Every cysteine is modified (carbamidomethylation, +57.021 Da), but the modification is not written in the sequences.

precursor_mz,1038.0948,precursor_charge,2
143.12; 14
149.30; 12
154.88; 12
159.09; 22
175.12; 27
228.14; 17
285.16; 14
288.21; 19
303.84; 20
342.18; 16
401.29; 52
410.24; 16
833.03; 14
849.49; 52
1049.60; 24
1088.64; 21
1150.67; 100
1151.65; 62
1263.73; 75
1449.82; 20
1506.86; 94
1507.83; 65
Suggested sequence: unidentified
Neutral mass: 2074.175 Da

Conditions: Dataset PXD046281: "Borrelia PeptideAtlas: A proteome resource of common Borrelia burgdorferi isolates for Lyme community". Organism: Borreliella burgdorferi. Recorded for this sample: strain: B31; time: stationary phase; method: Q Exactive.